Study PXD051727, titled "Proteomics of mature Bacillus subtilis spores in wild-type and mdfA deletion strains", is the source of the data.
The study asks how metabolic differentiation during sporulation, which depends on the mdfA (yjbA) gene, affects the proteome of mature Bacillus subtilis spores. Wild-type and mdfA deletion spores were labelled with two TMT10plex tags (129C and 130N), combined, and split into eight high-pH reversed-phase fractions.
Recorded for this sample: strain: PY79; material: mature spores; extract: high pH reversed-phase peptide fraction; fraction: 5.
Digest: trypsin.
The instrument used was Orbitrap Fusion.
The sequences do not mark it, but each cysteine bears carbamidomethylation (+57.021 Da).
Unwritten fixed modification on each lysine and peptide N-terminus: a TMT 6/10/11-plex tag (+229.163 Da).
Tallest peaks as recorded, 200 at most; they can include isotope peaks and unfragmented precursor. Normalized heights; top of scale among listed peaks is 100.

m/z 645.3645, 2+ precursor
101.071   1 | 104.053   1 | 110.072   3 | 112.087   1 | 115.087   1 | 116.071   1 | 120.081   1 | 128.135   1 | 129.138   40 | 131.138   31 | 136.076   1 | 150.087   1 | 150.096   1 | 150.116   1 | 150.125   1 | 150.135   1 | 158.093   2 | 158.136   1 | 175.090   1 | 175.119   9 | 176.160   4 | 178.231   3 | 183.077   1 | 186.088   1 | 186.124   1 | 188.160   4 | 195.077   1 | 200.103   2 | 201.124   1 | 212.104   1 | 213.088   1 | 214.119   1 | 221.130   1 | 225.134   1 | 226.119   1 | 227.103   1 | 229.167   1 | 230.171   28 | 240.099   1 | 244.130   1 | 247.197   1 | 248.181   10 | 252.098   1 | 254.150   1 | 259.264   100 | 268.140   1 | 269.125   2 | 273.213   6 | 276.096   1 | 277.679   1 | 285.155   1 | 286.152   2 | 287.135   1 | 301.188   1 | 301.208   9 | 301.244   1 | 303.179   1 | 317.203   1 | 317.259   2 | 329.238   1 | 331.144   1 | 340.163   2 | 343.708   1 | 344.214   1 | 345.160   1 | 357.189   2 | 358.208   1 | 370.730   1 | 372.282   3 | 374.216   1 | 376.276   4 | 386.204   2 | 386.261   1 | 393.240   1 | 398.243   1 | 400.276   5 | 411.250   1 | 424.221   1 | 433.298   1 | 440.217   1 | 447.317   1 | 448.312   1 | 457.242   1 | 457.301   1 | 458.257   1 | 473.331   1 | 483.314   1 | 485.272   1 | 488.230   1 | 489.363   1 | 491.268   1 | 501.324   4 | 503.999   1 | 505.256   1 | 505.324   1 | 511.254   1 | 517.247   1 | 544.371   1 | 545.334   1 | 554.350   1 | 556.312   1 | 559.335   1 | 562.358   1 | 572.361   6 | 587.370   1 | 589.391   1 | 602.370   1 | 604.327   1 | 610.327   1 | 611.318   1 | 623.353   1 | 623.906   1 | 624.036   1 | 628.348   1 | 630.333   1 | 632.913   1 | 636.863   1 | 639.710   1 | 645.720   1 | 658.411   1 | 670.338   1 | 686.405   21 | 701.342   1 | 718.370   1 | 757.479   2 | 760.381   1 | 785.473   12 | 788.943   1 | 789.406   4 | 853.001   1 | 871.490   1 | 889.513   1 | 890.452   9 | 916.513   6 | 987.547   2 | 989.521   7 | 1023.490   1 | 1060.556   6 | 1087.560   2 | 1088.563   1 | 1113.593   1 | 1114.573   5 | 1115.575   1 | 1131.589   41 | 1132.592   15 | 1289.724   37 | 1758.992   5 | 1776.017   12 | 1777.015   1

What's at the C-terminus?
Arginine, symbol R.

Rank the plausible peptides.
{"AVTANVMAQR": "confident, 99%"}

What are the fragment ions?
129.138 is reporter ion; 1289.724 is parent; 131.138 is reporter ion; 230.171 is tag ion; 686.405 is b5; 785.473 is b6; 301.208 is b1; 175.119 is y1; 890.452 is y8; 989.521 is y9; 273.213 is a1; 572.361 is b4; 916.513 is b7; 400.276 is b2; 789.406 is y7; 501.324 is b3; 372.282 is a2; 757.479 is a6; 286.152 is y2-NH3; 357.189 is y3-NH3; 386.204 is int. VTAN; 158.093 is y1-NH3; 269.125 is int. TAN-H2O; 987.547 is b8; 718.370 is y6; 101.071 is imm Q; 104.053 is imm M; 701.342 is y6-NH3; 604.327 is y5; 658.411 is a5; 488.230 is y4-NH3; 128.135 is reporter ion; 554.350 is b4-H2O; 374.216 is y3; 483.314 is b3-H2O; 303.179 is y2; 112.087 is imm R-NH3; 287.135 is int. TAN; 505.256 is y4; 473.331 is a3; 331.144 is int. MAQ; 345.160 is int. NVM; 285.155 is int. ANV

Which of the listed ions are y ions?
y1, y2, y3, y4, y5, y6, y7, y8 and y9.

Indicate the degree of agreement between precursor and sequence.
Expected m/z 645.3635; deviation +1.6 ppm.

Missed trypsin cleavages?
Count: 0.

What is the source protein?
scyllo-inositol 2-dehydrogenase (NADP(+)) IolW (iolW, O32223), residues 203 to 212.